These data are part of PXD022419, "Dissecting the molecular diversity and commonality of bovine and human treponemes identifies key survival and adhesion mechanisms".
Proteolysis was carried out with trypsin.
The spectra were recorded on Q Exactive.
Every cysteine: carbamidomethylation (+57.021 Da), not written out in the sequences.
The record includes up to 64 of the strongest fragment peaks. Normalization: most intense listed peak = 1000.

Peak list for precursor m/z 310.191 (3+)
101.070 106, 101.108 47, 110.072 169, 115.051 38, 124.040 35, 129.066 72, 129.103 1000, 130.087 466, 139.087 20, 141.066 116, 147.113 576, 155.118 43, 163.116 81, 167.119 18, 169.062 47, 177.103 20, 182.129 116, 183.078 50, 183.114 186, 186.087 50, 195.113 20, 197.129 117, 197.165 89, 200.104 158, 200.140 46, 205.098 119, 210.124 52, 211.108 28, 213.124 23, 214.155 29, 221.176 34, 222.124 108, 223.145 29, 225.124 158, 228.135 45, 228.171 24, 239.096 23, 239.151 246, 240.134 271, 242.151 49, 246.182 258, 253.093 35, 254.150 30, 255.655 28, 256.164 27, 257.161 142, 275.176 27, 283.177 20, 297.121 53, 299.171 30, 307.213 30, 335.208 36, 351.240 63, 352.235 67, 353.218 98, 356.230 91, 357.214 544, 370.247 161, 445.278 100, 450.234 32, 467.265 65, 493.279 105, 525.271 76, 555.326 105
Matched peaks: y1 +K (147.113) | y2 +V (246.182) | y4 +AQ (445.278) | y4 2+ (223.145) | b2 +KQ (257.161) | b3 +L (370.247) | b5 +NA (555.326) | y1-H2O (129.103) | y1-NH3 (130.087) | y2-H2O (228.171) | y3-H2O (356.230) | y3-NH3 (357.214) | b2-H2O (239.151) | b2-NH3 (240.134) | b3-H2O (352.235) | b3-NH3 (353.218) | b4-NH3 (467.265) | a1 (101.108) | internal-NA (186.087) | internal-AQ (200.104) | internal-LN-CO (200.140) | internal-QL-CO (214.155) | internal-LN (228.135) | internal-QL (242.151) | internal-LNA (299.171) | Imm-Q (101.070)
Suggested sequence: KQLNAQVK (prob. 0.99)
Modified residues: none
Explained intensity: 67%
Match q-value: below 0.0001
From protein: Deacetylase PdaC domain-containing protein (HMPREF9195_01184, A0AA87NS56)
Residues: 159-166
Observed mass: 927.551 Da
Residues whose order the peaks leave open: K1-Q2